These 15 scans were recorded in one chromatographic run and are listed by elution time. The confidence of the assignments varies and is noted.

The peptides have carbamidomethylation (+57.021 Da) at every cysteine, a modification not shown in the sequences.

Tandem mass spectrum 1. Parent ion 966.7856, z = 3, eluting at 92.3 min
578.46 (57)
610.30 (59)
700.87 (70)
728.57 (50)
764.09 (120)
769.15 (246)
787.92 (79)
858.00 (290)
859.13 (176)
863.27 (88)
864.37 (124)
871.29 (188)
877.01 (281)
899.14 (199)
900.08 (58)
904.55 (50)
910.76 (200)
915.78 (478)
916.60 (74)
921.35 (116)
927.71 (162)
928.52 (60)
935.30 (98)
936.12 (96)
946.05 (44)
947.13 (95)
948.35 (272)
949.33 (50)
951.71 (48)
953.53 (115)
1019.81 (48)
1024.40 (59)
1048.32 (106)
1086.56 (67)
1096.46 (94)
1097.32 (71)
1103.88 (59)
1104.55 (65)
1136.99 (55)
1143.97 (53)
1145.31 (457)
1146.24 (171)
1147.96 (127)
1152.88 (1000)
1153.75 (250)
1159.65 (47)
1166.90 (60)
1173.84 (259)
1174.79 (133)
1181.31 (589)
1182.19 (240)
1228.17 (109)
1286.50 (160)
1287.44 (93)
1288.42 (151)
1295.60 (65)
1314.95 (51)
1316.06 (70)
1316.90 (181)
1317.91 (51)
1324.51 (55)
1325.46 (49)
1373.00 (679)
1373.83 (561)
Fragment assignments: none
Rank 1: no peptide assigned

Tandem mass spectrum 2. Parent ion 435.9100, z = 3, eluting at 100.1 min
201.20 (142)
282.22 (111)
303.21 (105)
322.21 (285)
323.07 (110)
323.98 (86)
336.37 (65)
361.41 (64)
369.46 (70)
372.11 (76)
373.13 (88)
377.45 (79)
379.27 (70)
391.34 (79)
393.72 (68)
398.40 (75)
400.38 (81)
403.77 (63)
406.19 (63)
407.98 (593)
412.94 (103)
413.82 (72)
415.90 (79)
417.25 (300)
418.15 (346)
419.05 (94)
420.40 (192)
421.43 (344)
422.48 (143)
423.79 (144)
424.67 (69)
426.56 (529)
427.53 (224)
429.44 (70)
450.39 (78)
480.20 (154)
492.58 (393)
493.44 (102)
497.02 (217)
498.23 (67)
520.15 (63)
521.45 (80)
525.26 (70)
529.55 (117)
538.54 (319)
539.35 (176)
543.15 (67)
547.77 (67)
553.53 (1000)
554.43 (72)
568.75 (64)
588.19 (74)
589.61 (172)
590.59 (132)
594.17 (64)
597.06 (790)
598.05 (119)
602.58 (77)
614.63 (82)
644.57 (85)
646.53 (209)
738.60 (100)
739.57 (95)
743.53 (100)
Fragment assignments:
y2	322.21
b8^2	407.98
y3	421.43
y4	492.58
y4 M+1	493.44
y11^2	589.61
b6	614.63
b7	743.53
Rank 1: KISLGDEAAVFR (confidence 98%)

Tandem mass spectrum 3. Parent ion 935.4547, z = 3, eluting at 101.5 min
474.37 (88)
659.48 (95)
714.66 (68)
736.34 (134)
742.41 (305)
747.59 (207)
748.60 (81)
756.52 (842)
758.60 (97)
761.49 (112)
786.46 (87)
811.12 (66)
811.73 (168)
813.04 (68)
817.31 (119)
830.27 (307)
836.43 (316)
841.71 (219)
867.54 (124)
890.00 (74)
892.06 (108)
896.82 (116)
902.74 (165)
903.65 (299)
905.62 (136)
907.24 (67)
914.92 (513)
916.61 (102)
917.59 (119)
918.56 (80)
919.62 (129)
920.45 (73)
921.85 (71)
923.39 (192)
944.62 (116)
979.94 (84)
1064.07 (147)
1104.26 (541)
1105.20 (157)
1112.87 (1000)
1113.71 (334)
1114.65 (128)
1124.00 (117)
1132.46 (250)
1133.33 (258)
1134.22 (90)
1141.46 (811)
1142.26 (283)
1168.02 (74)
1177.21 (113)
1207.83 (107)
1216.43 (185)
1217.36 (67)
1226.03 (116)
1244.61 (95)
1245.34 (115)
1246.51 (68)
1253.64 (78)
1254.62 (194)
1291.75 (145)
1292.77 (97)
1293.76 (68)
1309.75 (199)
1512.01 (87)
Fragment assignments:
y4	474.37
y6	659.48
y16-H2O^2	747.59
y16^2	756.52
y7	758.60
y17^2	813.04
b10-H2O	830.27
y18^2	841.71
y19^2	905.62
y29^3	916.61
b21-H2O^2	921.85
y9	944.62
y23^2	1104.26
y24^2	1133.33
y13	1244.61
y28^2	1309.75
Rank 1: GEQGPAGPPGFQGLP(ox)GPAGTAGEVGKP(ox)GER (confidence 35%) / none of these (confidence 65%)

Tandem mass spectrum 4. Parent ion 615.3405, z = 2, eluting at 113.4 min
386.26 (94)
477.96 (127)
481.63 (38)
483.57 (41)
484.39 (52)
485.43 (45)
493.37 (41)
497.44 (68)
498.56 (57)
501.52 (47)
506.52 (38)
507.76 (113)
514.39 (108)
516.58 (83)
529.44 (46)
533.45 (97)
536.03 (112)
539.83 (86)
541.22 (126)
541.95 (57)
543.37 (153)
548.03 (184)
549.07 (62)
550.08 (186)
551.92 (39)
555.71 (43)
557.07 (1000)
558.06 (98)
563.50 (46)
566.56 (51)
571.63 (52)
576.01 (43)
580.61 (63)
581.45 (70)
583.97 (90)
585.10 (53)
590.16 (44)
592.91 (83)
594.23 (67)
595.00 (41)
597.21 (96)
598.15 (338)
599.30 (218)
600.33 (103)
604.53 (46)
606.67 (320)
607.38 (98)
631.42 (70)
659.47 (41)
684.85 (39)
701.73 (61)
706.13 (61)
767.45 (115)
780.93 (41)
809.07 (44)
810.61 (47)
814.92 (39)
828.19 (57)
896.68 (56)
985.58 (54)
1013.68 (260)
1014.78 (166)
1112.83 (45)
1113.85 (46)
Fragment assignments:
y5	516.58
b6-H2O	581.45
prec-H2O^2	606.67
y6	631.42
b8-H2O	810.61
b10	1013.68
b10 M+1	1014.78
b11	1112.83
Rank 1: ILTATVDNANVV (confidence 75%) / none of these (confidence 25%)

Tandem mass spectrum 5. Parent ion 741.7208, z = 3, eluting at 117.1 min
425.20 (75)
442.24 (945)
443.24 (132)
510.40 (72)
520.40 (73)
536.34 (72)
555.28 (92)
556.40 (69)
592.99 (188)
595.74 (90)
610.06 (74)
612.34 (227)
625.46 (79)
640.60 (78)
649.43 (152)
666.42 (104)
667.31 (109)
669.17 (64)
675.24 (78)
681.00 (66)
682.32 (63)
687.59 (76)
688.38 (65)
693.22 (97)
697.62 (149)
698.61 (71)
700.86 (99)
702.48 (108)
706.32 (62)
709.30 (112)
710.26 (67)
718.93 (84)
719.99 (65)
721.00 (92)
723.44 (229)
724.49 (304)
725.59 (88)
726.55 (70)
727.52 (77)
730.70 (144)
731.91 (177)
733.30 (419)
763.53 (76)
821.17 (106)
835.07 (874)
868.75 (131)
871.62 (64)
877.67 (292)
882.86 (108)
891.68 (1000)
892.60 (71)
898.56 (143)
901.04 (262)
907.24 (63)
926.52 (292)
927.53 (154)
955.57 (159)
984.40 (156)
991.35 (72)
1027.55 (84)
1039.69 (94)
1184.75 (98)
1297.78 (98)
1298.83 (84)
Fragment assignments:
y4-NH3	425.20
y4	442.24
y4 M+1	443.24
y10^2	520.40
b13^2	536.34
y5	555.28
b14^2	592.99
y6	612.34
b15^2	649.43
y14^2	702.48
y7-NH3	723.44
y15^2	730.70
b17-H2O^2	733.30
b9	763.53
b19^2	835.07
b20^2	891.68
y19^2	907.24
y9	926.52
y9 M+1	927.53
y20^2	955.57
y21^2	984.40
y10	1039.69
b14	1184.75
b15	1297.78
b15 M+1	1298.83
Rank 1: GAQGPPGPTGPPGLIGEQGIP(ox)GPR (confidence 35%) / none of these (confidence 65%)

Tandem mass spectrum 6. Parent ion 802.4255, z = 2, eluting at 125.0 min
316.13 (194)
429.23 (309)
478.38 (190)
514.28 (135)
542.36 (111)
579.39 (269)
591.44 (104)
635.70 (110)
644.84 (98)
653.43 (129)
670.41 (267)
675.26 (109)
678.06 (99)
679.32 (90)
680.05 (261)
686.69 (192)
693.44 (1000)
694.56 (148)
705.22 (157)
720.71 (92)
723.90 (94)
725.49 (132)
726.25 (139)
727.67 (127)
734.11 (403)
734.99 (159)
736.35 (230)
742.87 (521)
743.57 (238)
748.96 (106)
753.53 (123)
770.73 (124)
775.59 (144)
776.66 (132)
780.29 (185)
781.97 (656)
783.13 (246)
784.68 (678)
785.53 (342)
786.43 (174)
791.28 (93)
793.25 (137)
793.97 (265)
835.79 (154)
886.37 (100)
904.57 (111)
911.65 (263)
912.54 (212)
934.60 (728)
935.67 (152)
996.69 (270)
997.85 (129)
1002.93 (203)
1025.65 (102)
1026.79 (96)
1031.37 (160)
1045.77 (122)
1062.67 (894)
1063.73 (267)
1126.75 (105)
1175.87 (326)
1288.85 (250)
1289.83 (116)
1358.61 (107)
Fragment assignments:
b2	316.13
b3	429.23
y4	478.38
b4	542.36
y5	579.39
b5-NH3	653.43
b5	670.41
y6	693.44
y6 M+1	694.56
b7	911.65
y8	934.60
y8 M+1	935.67
b8	1025.65
y9	1062.67
y9 M+1	1063.73
b9	1126.75
y10	1175.87
y11	1288.85
y11 M+1	1289.83
Rank 1: WELLQQINTTTRT (confidence 99%)

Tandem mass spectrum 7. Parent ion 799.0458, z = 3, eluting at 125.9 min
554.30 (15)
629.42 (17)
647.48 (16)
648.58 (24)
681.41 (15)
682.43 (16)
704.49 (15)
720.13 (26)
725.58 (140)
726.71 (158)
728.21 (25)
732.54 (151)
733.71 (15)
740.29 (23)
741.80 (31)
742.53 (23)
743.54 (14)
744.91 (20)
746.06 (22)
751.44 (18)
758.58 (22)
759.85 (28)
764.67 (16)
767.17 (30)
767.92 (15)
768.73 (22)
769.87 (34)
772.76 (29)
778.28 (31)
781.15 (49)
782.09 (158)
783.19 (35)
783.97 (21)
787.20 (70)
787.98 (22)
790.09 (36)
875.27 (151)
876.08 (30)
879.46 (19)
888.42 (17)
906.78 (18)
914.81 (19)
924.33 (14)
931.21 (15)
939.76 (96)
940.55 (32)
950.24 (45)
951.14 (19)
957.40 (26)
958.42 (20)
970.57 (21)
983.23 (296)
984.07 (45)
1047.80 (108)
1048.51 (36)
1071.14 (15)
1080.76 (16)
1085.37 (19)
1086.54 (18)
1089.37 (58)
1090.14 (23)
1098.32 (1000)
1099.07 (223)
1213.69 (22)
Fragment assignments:
y12^2	725.58
y18-H2O^3 or y18-NH3^3	726.71
y18^3	732.54
y13^2	782.09
y14^2	875.27
y15^2	939.76
y16^2 or b17-H2O^2	983.23
y17^2 or b18-H2O^2	1047.80
y8	1048.51
y18^2	1098.32
Rank 1: TVTESEWLSQSVFTCQVEHK (confidence 90%)

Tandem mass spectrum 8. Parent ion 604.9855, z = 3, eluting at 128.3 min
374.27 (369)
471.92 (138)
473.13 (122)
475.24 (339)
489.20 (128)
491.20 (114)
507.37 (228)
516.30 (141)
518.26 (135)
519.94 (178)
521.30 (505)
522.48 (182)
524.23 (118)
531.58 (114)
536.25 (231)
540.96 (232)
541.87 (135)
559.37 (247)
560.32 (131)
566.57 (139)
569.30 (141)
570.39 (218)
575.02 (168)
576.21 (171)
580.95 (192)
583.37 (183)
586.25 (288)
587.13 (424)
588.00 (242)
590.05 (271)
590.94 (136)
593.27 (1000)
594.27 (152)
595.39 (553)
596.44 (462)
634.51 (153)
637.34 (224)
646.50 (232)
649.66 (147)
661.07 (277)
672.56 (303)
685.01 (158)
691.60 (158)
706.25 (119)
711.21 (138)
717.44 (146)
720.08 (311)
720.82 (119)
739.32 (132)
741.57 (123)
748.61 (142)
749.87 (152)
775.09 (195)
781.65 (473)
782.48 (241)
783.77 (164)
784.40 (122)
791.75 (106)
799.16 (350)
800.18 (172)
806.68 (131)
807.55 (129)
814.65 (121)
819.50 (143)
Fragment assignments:
y4	374.27
b10^2	516.30
y5	521.30
y5 M+1	522.48
y11^2	570.39
b11^2	590.05
y6	634.51
b12^2	646.50
b13^2	720.08
b14^2	748.61
y15^2 or y7	781.65
b16^2	819.50
Rank 1: LHTTGYISSAFLFGAAR at M+1 (confidence 98%)

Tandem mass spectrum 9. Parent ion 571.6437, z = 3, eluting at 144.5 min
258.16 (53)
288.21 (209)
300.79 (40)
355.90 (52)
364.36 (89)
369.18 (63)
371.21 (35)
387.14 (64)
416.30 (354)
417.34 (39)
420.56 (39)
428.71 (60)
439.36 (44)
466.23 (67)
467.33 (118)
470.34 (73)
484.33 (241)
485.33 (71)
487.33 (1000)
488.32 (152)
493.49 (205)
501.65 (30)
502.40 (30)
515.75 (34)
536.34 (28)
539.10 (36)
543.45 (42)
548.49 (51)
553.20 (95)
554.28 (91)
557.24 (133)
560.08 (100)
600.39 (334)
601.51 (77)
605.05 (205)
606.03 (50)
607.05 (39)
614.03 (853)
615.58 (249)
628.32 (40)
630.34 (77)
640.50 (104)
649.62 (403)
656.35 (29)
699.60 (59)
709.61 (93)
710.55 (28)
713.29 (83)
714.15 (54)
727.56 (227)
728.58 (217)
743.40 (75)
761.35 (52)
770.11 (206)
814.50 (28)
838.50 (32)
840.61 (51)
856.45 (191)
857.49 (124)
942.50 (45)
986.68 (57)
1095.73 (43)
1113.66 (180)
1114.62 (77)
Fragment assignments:
b2	258.16
y2	288.21
y5^2	300.79
b7^2	364.36
b3	371.21
y3	416.30
y3 M+1	417.34
b8^2	428.71
b4-NH3	467.33
y4-NH3	470.34
b4	484.33
b4 M+1	485.33
y4	487.33
y4 M+1	488.32
b9^2	493.49
b10^2	557.24
y5	600.39
y5 M+1	601.51
b11-H2O^2	605.05
b11^2	614.03
y11^2	615.58
b6	628.32
b12-H2O^2	640.50
b12^2	649.62
b13^2	713.29
b7	727.56
b14^2	770.11
b8-H2O	838.50
b8	856.45
y8	986.68
b10	1113.66
b10 M+1	1114.62
Rank 1: QELISGVEEQLAQLR (confidence 99%)

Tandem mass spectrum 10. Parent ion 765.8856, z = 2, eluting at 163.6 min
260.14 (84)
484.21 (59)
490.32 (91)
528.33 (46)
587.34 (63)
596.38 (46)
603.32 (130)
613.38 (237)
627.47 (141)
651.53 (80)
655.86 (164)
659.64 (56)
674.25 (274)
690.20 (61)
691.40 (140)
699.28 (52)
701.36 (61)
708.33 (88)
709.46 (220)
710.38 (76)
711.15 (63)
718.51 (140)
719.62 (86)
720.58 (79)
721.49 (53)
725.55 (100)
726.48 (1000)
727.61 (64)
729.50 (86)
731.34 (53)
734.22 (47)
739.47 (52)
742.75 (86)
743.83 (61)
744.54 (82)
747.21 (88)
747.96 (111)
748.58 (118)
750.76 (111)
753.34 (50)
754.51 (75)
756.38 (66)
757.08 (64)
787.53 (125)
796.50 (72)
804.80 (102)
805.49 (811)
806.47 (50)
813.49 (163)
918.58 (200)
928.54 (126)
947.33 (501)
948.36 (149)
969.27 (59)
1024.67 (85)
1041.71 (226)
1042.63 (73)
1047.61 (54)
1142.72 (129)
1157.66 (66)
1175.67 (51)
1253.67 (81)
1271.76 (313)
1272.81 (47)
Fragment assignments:
y2	260.14
b4	484.21
y4	490.32
b5-NH3	596.38
y5	603.32
b5	613.38
y6-NH3	701.36
b6-NH3	709.46
b6-NH3 M+1	710.38
y6	718.51
b6	726.48
b6 M+1	727.61
prec-H2O^2	757.08
y7-H2O	787.53
b7-NH3	796.50
y7	805.49
y7 M+1	806.47
b7	813.49
y8	918.58
b8	928.54
b9-NH3	1024.67
b9	1041.71
b9 M+1	1042.63
y9	1047.61
b10	1142.72
y10-H2O	1157.66
y10	1175.67
b11-H2O	1253.67
b11	1271.76
b11 M+1	1272.81
Rank 1: NLQQEISDLTEQI (confidence 99%)

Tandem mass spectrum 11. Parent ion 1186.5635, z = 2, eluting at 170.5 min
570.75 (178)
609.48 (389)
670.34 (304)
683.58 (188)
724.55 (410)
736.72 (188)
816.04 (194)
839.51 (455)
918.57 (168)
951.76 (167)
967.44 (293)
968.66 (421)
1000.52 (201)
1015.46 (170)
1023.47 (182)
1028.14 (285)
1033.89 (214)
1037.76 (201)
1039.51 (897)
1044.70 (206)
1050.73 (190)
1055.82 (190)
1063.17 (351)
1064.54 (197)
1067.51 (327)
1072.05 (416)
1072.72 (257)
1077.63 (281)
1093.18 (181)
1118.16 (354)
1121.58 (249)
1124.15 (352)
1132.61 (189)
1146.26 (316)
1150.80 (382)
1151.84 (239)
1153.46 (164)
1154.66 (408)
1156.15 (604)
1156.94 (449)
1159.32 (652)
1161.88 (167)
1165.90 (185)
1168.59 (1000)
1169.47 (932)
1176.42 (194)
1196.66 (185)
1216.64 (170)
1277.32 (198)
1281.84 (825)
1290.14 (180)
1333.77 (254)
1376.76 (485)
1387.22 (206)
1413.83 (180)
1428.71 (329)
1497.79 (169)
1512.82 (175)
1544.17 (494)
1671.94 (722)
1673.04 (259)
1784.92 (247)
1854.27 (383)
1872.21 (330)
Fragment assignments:
y5	609.48
b7-H2O	683.58
y6	724.55
y7	839.51
y8	968.66
y9	1039.51
y19^2	1072.05
y10	1168.59
y10 M+1	1169.47
y11	1281.84
b12	1333.77
y12	1428.71
y13	1544.17
y14	1671.94
y14 M+1	1673.04
y15	1784.92
y16	1872.21
Rank 1: TQIGTSIQDFIEAEDDLSSFR (confidence 99%)

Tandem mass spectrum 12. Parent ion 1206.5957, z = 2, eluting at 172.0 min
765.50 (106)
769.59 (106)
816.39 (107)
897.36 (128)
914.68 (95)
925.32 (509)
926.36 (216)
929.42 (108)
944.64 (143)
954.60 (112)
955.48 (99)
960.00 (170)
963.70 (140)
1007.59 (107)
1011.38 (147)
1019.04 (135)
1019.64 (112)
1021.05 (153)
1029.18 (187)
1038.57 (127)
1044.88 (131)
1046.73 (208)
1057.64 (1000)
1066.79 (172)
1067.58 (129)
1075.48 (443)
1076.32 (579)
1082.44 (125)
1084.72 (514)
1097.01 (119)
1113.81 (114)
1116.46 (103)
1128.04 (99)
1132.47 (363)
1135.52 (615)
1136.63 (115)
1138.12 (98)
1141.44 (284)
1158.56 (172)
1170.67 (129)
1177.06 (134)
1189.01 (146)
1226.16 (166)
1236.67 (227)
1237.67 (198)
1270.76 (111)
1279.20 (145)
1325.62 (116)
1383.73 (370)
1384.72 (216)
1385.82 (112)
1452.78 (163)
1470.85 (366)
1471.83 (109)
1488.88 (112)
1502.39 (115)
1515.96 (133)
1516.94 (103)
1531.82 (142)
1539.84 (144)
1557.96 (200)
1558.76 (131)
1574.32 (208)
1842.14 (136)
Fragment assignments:
b6	765.50
a7	897.36
b7	925.32
b7 M+1	926.36
b19^2	1084.72
b9	1135.52
b9 M+1	1136.63
b10	1236.67
b10 M+1	1237.67
b11	1383.73
b11 M+1	1384.72
b12-H2O	1452.78
b12	1470.85
b12 M+1	1471.83
b13-H2O	1539.84
b13	1557.96
b13 M+1	1558.76
Rank 1: KCPDYTCPITFSSPADITILL (confidence 90%)

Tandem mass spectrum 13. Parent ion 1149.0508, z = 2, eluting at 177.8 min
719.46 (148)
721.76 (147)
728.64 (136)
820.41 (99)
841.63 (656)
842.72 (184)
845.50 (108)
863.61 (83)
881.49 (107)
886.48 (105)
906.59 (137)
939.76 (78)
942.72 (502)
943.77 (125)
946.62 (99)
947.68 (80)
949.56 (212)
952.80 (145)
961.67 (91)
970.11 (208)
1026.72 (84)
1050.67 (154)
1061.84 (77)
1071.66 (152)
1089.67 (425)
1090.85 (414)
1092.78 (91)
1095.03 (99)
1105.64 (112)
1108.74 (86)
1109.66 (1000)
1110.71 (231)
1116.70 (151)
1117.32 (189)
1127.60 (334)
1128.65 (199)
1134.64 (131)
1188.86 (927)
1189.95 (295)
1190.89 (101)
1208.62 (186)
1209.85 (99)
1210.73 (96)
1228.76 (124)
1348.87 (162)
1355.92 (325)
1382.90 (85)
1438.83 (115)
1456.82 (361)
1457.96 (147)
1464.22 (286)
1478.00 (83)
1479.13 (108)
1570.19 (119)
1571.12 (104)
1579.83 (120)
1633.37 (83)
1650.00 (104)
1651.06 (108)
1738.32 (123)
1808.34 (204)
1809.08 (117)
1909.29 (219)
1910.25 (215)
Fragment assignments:
y7	719.46
b6	728.64
b7	841.63
b7 M+1	842.72
b8	942.72
b8 M+1	943.77
y9	949.56
a9	1061.84
b9-H2O	1071.66
b9	1089.67
y10	1109.66
y10 M+1	1110.71
b10	1188.86
b10 M+1	1189.95
y11	1208.62
b11	1348.87
y12	1355.92
y13-H2O	1438.83
y13	1456.82
y13 M+1	1457.96
b12	1478.00
b14	1650.00
b14 M+1	1651.06
Rank 1: KIEDELITFVCETASATCPL (confidence 99%)

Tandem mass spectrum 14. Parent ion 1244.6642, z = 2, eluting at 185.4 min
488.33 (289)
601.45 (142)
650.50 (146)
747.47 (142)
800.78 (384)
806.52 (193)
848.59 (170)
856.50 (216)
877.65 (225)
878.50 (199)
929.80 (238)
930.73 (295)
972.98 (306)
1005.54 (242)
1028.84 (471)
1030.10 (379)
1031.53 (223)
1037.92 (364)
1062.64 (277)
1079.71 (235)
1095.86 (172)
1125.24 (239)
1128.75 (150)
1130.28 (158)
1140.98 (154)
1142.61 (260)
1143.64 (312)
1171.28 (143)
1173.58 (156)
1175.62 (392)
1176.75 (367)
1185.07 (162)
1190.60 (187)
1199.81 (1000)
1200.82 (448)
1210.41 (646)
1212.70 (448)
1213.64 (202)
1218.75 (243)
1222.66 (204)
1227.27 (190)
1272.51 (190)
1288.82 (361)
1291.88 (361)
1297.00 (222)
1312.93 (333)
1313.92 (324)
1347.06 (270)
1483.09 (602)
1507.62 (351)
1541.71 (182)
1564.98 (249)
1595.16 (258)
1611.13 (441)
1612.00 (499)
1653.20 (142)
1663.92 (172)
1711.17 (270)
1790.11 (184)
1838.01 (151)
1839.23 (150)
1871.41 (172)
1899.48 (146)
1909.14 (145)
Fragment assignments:
y4	488.33
y5	601.45
b6	650.50
y7	800.78
b8	877.65
y8	929.80
b9	1005.54
y9	1028.84
b10	1062.64
y10	1142.61
b11	1175.62
b11 M+1	1176.75
y11	1199.81
y11 M+1	1200.82
b12	1288.82
y12	1312.93
y12 M+1	1313.92
y14	1483.09
y15	1611.13
y15 M+1	1612.00
y17	1838.01
y18	1909.14
Rank 1: YSSQLAQVQGLIGNVEAQLAEIR at M+1 (confidence 99%)

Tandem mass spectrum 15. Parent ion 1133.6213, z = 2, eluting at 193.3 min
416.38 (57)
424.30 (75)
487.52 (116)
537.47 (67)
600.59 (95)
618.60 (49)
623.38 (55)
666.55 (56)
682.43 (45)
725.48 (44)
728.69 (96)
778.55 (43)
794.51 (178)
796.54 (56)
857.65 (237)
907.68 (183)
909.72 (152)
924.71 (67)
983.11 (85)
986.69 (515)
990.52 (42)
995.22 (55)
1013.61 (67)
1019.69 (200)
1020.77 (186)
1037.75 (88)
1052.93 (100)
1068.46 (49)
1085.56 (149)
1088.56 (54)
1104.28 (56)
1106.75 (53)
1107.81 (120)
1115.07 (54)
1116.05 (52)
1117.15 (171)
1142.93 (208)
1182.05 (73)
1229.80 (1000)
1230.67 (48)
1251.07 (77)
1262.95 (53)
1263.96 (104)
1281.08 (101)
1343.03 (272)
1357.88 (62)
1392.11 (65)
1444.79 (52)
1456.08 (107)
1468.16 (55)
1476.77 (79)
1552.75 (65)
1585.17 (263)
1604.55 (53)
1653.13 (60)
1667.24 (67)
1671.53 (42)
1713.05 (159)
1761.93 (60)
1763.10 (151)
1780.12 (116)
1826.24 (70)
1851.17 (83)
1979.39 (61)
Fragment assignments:
y3	416.38
b4-NH3	424.30
y4	487.52
b5-NH3	537.47
y5	600.59
b6	682.43
y6	728.69
b7-NH3	794.51
y7	857.65
b8-NH3	907.68
b8	924.71
y8	986.69
b9-H2O	1019.69
b9	1037.75
y9	1085.56
b10-H2O	1106.75
b10-NH3	1107.81
y10	1142.93
b11	1182.05
y11	1229.80
y11 M+1	1230.67
b12-H2O	1262.95
b12-NH3	1263.96
b12	1281.08
y12	1343.03
b13-H2O	1392.11
y13	1456.08
y14	1585.17
b15	1667.24
y15	1713.05
b16-H2O	1761.93
b16-NH3	1763.10
b16	1780.12
y16	1826.24
b17	1851.17
b18	1979.39
Rank 1: QLAQIQELISGVEEQLAQLR (confidence 99%)

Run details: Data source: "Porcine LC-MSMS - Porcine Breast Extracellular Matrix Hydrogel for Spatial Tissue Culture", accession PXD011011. Taxon: Sus scrofa domesticus. Recorded for this sample: material: decellularized breast fatty tissue extracellular matrix. The protein sample was treated with trypsin for digestion. The data come from LTQ Orbitrap Elite. Expect fragment mass errors of up to 0.5 m/z.